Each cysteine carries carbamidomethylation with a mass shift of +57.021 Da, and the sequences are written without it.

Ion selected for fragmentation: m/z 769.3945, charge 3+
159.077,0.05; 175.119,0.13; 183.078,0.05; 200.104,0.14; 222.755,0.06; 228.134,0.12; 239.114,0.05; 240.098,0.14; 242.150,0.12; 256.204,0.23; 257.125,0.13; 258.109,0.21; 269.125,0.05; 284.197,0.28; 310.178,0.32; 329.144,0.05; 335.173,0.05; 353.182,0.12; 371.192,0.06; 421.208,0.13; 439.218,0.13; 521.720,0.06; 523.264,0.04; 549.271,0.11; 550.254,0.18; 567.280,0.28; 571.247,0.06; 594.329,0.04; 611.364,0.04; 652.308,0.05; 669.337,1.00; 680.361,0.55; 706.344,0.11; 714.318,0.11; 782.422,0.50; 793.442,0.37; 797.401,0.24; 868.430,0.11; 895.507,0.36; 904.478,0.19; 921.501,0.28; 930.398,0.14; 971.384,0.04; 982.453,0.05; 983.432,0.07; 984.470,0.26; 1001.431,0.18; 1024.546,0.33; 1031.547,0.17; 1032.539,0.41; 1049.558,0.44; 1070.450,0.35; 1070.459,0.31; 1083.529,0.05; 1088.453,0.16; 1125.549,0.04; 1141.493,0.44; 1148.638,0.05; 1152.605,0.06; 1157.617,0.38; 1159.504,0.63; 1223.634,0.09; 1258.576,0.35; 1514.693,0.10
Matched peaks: 175.12 is y1 +R; 669.34 is y5; 335.17 is y5²⁺; 782.42 is y6 +L; 895.51 is y7 +I; 1024.55 is y8 +E; 1152.61 is y9 +Q; 1223.63 is y10 +A; 159.08 is b2 +AS; 984.47 is b9; 1083.53 is b10 +V; 706.34 is b13²⁺ +AQE; 652.31 is y5-NH3; 269.13 is b3-H2O; 284.20 is int. LVA; 329.14 is int. AQE; 353.18 is int. QEI-H2O; 371.19 is int. QEI
Sequence: ASQPEKDDLVAQEILPFSYR, probability 0.90
Modified residues: none; Formula: C103H160N26O34; Calculated mass: 2305.1590 Da; Mass error: +1.1 ppm; Explained intensity: 29%; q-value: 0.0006

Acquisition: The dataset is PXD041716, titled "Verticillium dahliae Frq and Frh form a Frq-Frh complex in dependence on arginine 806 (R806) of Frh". Origin (species): Verticillium dahliae JR2. The study tests whether the clock proteins Frq and Frh of the plant pathogenic fungus Verticillium dahliae form a complex, and whether this depends on arginine 806 of Frh. GFP pull-downs from strains expressing Frh-GFP or Frh(R806H)-GFP were compared with a wild-type control carrying free GFP, in three biological replicates. Conditions of this sample: strain: JR2; material: mycelium; medium: simulated xylem medium; time: 2 days; extract: GFP pull-down eluate. Protein digestion was performed with trypsin. Mass spectrometer: Q Exactive HF. Fragment m/z values are singly charged equivalents where a charge could be assigned, and as recorded otherwise.